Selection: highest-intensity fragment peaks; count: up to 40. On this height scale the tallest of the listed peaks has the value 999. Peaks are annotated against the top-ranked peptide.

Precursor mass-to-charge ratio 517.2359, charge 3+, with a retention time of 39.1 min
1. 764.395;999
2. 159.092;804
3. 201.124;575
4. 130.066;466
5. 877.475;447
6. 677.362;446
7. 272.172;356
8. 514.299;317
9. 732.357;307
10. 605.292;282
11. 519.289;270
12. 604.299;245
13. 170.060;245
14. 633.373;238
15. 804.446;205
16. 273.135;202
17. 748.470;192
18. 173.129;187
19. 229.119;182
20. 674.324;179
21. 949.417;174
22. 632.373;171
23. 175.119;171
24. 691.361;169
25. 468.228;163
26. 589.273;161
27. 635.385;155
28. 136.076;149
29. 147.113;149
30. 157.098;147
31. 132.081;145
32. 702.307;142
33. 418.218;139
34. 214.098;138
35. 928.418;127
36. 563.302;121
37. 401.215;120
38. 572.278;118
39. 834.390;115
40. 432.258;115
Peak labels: y1 at 147.113 | y3 at 468.228 | y4 at 605.292 | y6 at 834.390 | y7 at 949.417 | y9^2+ at 589.273 | b10^2+ at 702.307 | imm(W) at 159.092
Top hit: WWDLDTQHC[+71.0371]FK [medium, 70%]
Neutral mass: 1548.686 Da

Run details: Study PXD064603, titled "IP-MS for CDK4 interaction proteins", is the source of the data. Source organism: Homo sapiens. Protease used: trypsin. Instrument and fragmentation method: Orbitrap Fusion Lumos, HCD.